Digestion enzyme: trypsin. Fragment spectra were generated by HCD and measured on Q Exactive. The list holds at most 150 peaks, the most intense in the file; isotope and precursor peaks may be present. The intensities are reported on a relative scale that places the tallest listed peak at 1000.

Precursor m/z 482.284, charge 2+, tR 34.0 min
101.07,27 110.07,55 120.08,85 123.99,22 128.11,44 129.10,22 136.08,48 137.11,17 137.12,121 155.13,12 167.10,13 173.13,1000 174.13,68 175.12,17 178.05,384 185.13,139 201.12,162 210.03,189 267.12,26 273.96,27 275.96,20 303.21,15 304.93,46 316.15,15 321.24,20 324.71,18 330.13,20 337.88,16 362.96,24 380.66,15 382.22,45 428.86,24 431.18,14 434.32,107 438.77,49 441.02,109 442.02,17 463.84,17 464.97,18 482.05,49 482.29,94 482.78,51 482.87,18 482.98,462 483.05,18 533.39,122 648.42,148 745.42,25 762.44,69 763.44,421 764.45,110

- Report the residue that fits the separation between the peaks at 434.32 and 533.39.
  A difference of 99.07 is observed; it matches valine (V), residue mass 99.07.

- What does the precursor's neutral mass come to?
  Taking the proton mass 1.00728 off the m/z and then multiplying by 2 gives 962.553 Da.

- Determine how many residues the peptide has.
  8 residues long.

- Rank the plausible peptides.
  1. SLDDVIK[+8.0142]R[+10.0083] (0.99)

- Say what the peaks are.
  185.13 → y1
321.24 → y2
434.32 → y3
533.39 → y4
648.42 → y5
324.71 → y5²⁺
763.44 → y6
382.22 → y6²⁺
438.77 → y7²⁺
201.12 → b2
316.15 → b3
431.18 → b4
745.42 → y6-H2O
173.13 → a2
482.29 → precursor²⁺
330.13 → DDV internal
174.13 → a2+i
482.78 → precursor²⁺+i
764.45 → y6+i

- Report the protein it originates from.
  Aldehyde dehydrogenase 1A1 (ALDH1A1, P00352, Homo sapiens), residues 413 to 420.

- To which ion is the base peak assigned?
  The ion a2 gives the peak at m/z 173.13; it corresponds to the first 2 residues (SL), charge 1+, minus CO.

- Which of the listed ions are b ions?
  b2, b3 and b4.